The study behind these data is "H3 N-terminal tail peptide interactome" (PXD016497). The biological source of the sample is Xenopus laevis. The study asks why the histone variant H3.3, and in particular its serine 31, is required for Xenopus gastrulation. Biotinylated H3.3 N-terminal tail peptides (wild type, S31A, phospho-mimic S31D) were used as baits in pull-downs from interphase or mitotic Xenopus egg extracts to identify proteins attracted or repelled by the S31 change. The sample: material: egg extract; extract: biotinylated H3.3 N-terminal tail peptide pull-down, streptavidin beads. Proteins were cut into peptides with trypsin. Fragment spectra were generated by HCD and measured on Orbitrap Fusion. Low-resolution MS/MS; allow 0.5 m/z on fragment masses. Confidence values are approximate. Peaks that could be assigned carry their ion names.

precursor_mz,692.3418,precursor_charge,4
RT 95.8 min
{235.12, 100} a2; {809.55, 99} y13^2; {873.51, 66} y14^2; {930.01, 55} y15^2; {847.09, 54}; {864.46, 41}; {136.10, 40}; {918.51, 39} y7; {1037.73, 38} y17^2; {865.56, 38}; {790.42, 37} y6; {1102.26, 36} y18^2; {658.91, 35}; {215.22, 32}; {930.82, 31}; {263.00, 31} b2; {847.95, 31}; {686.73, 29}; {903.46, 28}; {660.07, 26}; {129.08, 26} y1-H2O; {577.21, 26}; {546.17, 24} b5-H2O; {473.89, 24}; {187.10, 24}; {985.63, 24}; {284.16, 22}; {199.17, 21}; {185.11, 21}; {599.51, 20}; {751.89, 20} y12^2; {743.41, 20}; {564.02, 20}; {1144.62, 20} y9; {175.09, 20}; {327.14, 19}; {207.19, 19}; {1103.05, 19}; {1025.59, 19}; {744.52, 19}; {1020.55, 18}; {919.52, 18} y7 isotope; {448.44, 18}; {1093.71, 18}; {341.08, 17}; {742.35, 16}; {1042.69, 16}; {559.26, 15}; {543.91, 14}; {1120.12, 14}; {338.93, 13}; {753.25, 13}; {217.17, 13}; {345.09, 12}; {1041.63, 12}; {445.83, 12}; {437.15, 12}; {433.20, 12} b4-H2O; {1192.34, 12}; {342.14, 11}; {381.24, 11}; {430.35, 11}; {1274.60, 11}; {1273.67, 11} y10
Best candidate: DFSTIESQLQDTQELLQEETRQK
Match confidence: 99%
Runners-up: none found
Modified residues: none
Explained intensity: 38%
Bond coverage: 11 of 22
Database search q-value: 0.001
Source protein: Myosin-9 (myh9.S, A0A1L8GGP5)
Protein's organism: Xenopus laevis